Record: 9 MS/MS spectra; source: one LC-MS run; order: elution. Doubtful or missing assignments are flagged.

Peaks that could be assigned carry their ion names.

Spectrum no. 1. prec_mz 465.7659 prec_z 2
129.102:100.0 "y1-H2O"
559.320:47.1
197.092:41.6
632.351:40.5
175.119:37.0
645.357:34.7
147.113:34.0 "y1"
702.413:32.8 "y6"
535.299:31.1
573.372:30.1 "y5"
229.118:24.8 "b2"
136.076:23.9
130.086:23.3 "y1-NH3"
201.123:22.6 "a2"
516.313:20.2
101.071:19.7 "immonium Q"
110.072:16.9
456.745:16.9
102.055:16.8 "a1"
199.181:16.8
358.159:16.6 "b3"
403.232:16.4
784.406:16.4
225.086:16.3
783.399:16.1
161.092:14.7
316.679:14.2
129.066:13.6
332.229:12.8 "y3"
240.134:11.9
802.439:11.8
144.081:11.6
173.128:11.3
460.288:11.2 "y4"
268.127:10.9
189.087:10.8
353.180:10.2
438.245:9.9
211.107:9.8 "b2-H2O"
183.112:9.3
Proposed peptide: [+27.9949]-TVELQGKK
Certainty: 0.80
Could also be: T[+27.9949]VELQGKK, probability 0.05; something else, probability 0.15
The peaks do not settle the modification site.

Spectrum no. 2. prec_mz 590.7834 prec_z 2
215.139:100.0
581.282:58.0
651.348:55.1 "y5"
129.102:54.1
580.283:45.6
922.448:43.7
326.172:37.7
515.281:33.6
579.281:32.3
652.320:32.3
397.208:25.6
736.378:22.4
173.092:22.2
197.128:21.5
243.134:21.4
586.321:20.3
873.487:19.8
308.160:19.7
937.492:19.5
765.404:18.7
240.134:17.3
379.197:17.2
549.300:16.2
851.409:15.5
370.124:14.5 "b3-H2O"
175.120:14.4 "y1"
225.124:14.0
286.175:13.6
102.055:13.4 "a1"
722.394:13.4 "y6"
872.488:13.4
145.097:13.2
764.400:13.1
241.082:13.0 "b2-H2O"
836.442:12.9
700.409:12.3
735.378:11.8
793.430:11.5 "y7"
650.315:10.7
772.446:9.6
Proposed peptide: EEEAAPEIHR
Certainty: 0.85
Could also be: something else, probability 0.15
PTMs: none | Bonds covered: 4 of 9 | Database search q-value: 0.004

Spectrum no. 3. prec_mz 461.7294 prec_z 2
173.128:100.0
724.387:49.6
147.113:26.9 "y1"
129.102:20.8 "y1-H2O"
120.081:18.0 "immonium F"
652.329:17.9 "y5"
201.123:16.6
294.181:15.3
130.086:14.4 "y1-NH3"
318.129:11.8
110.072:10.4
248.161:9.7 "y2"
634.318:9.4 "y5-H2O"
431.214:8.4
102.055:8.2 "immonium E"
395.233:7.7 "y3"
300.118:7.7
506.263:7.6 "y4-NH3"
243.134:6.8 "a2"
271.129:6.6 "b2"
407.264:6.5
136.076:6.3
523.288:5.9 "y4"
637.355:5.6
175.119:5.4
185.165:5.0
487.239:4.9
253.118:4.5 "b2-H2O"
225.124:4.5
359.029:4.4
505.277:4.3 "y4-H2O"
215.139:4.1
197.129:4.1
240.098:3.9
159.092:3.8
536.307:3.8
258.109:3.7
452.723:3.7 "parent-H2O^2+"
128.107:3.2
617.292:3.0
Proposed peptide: [+27.9949]-ELEQFTK
Certainty: 0.80
Could also be: something else, probability 0.20

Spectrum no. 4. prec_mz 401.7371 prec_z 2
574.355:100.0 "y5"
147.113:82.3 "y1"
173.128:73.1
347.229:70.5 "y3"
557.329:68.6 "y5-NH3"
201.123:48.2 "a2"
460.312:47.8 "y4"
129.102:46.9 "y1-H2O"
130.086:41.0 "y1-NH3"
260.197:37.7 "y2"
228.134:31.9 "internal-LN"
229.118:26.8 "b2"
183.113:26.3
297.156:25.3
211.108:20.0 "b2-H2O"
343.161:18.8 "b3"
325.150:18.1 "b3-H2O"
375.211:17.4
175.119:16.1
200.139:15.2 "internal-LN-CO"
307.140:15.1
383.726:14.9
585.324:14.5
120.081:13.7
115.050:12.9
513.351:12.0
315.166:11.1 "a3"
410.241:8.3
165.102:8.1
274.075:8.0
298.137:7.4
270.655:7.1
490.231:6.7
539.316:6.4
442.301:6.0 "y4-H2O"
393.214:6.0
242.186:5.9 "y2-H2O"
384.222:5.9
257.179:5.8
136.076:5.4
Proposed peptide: [+27.9949]-SLNLSLK
Certainty: 0.85
Could also be: something else, probability 0.15
PTMs: formylation on the N-terminus | Bonds covered: 5 of 6 | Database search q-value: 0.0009

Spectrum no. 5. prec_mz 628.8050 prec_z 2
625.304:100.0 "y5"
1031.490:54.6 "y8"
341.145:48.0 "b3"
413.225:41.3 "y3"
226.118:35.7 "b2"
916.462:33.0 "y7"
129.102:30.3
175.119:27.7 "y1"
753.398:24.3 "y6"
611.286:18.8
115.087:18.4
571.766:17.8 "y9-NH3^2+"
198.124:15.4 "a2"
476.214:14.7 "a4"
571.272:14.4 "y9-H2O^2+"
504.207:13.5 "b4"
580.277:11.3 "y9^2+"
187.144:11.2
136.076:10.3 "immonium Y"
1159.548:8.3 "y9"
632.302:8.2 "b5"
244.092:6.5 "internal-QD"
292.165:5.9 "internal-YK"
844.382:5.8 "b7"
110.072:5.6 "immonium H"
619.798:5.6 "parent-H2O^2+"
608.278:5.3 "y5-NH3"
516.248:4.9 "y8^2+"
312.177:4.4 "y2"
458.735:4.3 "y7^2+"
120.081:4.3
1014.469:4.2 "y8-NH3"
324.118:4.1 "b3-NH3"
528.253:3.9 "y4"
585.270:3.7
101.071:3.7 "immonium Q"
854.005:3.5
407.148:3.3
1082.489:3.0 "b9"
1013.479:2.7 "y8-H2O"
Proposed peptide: PQDYKPDTHR
Certainty: 0.99
Could also be: none found
PTMs: none | Bonds covered: 9 of 9 | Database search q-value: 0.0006

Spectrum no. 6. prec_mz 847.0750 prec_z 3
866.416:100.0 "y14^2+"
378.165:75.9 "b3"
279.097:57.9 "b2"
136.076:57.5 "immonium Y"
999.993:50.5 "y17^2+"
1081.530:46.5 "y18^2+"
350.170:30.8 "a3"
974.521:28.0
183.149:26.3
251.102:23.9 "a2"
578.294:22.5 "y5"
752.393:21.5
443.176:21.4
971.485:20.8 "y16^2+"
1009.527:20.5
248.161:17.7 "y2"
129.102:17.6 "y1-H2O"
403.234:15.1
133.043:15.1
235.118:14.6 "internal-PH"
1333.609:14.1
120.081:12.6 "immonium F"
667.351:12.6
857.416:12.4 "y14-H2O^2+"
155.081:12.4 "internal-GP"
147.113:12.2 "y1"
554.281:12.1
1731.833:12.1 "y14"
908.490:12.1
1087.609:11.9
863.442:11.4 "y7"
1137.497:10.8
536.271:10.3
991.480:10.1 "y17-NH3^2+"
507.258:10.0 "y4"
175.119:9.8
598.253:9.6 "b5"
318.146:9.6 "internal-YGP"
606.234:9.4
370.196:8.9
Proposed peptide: [+27.9949]-SYVYGPIPHTFDRDWVAMQTK
Certainty: 0.50
Could also be: S[+27.9949]YVYGPIPHTFDRDWVAMQTK, probability 0.35; something else, probability 0.15
The peaks do not settle the modification site.

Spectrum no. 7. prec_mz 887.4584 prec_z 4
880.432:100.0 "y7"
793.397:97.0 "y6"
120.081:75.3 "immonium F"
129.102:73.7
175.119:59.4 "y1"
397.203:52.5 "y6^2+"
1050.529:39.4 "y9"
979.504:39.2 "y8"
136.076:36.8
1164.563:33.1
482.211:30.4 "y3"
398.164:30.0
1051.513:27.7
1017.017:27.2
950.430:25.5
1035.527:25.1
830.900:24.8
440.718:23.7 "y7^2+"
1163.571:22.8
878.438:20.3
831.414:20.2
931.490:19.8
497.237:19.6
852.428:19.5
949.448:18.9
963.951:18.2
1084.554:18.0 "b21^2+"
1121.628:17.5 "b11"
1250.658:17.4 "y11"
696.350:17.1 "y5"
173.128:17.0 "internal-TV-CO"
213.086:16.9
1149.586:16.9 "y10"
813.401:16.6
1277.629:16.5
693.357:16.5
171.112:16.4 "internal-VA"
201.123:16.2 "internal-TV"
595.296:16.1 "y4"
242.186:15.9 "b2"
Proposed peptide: LKPPFPADVGVFGC[+57.0215]PTTVANVETVAVSPTIC[+47.9847]RR
Certainty: 0.35
Could also be: something else, probability 0.65

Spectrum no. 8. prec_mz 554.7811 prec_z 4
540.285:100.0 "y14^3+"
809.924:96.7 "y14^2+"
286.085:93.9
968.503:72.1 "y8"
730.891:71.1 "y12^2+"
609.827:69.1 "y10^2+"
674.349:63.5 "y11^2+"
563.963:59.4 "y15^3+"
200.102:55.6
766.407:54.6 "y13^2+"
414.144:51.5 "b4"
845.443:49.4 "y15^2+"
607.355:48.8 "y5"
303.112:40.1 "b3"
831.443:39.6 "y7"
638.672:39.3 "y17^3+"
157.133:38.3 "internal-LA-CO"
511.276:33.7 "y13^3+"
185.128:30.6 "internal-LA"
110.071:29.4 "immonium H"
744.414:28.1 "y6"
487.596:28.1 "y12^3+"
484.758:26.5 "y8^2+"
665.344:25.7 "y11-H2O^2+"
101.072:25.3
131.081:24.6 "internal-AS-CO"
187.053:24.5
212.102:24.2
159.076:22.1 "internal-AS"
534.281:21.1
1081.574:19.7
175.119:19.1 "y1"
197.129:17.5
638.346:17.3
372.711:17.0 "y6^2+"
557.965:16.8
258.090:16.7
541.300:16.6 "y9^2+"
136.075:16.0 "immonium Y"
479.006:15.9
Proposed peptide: C[+57.0215]AAQ[-17.0265]LASALEHIHSHGLVYR
Certainty: 0.75
Could also be: something else, probability 0.25

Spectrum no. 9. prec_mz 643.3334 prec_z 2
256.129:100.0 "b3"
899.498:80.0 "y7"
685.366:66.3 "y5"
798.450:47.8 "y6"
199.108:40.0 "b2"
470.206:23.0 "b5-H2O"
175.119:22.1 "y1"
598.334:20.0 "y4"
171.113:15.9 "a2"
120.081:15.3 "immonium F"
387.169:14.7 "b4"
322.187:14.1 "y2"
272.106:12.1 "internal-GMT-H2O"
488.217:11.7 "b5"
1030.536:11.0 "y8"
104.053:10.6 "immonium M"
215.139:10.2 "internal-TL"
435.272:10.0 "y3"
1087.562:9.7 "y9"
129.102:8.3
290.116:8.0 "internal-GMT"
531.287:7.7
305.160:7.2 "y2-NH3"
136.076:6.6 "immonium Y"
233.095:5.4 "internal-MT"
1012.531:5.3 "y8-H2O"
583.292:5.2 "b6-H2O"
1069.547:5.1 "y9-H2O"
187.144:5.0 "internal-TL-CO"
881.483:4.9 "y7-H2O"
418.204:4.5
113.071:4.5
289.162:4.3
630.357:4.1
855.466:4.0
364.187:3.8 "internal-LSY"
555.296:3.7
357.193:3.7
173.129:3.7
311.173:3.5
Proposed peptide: [+27.9949]-GLGMTLSYLFR
Certainty: 0.90
Could also be: none found
PTMs: formylation on the N-terminus | Bonds covered: 9 of 10 | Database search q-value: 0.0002

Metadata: The sample was taken from Mus musculus. Experimental condition: genotype: wild type; material: skeletal muscle; extract: integral membrane fraction (carbonate-extracted); time: adult. Proteins were subjected to digestion with trypsin.